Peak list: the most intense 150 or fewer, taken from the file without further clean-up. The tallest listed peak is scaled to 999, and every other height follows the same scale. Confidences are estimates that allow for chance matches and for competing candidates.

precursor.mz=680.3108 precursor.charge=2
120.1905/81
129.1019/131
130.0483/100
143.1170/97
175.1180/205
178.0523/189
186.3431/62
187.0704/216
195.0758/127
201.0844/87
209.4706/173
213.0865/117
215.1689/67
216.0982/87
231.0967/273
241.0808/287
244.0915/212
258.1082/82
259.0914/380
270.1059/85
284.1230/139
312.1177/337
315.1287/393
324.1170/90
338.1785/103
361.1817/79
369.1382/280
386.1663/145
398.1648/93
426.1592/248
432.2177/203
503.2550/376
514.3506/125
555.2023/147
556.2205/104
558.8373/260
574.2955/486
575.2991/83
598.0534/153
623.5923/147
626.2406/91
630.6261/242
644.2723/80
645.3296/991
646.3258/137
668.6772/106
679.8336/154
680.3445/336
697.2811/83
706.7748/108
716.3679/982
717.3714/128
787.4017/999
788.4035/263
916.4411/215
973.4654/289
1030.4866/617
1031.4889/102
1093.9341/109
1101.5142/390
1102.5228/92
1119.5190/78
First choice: EEAGGEAAAAAAE[+57.0215]R
Reliability: 0.90
Mods: carbamidomethylation on E13 | Precursor error: +0.6 ppm | Matched intensity: 70% | Bond coverage: 12 of 13 | Protein's organism: Mus musculus | Precursor neutral mass: 1358.607 Da
Labelled peaks:
ion	m/z
y8	787.4017
y6	645.3296
y7	716.3679
y11	1030.4866
y5	574.2955
internal EAGG	315.1287
y12	1101.5142
b2	259.0914
y4	503.2550
b3-H2O	312.1177
y10	973.4654
b2-H2O	241.0808
b4-H2O	369.1382
a2	231.0967
y8+i	788.4035
b5-H2O	426.1592
internal GE	187.0704
y9	916.4411
internal GGE	244.0915
y1	175.1180
y3	432.2177
b6-H2O	555.2023
y7+i	717.3714
y11+i	1031.4889
y12+i	1102.5228
b7-H2O	626.2406
internal EA	201.0844
y5+i	575.2991
b8-H2O	697.2811
internal AE[+57.0215]	258.1082
y2	361.1817

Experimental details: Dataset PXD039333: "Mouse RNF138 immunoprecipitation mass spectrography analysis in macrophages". This one is from Mus musculus. The study asks how the E3 ubiquitin ligase RNF138 negatively regulates the inflammatory innate response in macrophages, looking for its interaction partners such as SMARCC1. RNF138 co-immunoprecipitates from mouse RAW264.7 macrophage cells were analysed in three replicates by mass spectrometry. Sample details: strain: RAW264.7; material: macrophage cells; extract: co-immunoprecipitate, in-gel tryptic digest. The protein sample was treated with trypsin for digestion. Precursors were fragmented using HCD; instrument: Q Exactive HF.